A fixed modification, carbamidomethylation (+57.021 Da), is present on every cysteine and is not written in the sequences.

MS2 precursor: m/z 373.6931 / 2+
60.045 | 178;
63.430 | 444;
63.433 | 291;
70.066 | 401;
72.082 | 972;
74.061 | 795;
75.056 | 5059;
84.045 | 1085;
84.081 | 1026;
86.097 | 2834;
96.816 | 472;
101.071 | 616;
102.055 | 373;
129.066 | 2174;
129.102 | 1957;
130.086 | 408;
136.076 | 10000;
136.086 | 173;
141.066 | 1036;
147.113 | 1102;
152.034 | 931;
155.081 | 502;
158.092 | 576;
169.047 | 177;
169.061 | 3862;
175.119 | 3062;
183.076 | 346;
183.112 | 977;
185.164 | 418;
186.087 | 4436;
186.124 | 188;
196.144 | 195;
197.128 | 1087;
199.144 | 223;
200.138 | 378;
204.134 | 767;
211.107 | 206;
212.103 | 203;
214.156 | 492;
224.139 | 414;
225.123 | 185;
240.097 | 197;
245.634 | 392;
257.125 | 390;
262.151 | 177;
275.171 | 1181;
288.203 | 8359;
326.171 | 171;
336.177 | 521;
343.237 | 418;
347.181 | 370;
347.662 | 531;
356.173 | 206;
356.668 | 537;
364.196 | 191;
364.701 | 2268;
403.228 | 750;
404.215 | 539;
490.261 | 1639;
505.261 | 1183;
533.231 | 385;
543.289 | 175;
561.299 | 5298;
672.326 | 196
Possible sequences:
* GQASDIR (about even)
* GQASDLR (about even)
These differ only by I and L, which have the same mass.
Peak annotations for the first candidate:
60.05: imm(S)
84.05: imm(Q-NH3)
86.10: imm(L/I)
101.07: imm(Q)
158.09: a2
169.06: b2-NH3
175.12: y1
186.09: b2
240.10: b3-NH3
245.63: y4^2
257.13: b3
288.20: y2
336.18: y6-H2O^2
403.23: y3
490.26: y4
543.29: y5-H2O
561.30: y5
672.33: y6-NH3

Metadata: Sample details: organism: Synechococcus; treatment: uninfected. For digestion, trypsin was used. Setup: Q Exactive, HCD.